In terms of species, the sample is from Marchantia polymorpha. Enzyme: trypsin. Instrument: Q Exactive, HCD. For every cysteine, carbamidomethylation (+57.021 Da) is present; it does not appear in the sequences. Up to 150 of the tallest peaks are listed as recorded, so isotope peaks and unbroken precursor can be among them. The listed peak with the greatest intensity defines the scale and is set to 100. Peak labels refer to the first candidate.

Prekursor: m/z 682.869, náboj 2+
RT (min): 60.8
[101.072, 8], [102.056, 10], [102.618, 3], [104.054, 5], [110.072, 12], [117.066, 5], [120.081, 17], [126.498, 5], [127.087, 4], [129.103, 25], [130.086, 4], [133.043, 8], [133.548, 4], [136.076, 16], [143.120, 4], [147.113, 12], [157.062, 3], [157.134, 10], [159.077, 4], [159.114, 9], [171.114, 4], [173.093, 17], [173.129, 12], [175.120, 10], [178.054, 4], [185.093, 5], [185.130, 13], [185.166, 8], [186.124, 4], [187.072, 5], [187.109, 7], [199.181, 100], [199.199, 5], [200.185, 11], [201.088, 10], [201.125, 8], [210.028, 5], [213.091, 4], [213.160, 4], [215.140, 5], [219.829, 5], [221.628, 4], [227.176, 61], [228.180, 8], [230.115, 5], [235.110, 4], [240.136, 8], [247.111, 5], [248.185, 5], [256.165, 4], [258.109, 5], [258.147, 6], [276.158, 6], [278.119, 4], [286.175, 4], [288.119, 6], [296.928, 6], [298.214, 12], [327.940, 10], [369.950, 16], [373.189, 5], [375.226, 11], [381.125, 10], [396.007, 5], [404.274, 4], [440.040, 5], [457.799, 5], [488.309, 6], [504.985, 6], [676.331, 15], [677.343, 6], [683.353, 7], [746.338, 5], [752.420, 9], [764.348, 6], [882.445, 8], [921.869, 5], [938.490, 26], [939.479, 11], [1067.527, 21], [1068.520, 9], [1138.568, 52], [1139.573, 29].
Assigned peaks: y1 +K at 147.113, y2 +E at 276.158, y3 +V at 375.226, y4 +I at 488.309, y6 +TY at 752.420, y8 +GE at 938.490, y9 +E at 1067.527, y10 +A at 1138.568, b2 +IL at 227.176, b3 +A at 298.214, y1-H2O at 129.103, y1-NH3 at 130.086, y2-H2O at 258.147, a2 at 199.181, int(LA-CO) at 157.134, int(EG-CO) at 159.077, int(AE-CO) at 173.093, int(LA) at 185.130, int(IV-CO) at 185.166, int(EG) at 187.072, int(AE) at 201.088, int(IV) at 213.160, int(AEG) at 258.109, int(GET) at 288.119, immonium E at 102.056, immonium Y at 136.076, a2 M+1 at 200.185, b2 M+1 at 228.180, y10 M+1 at 1139.573
Best candidate: ILAEGETYIVEK
P(correct): 99%
Alternatives: none found
Mods: none | Theoretical neutral mass: 1363.7235 Da | Share of listed intensity explained: 59% | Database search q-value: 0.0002 | Order taken from the database: G5-E6, T7-Y8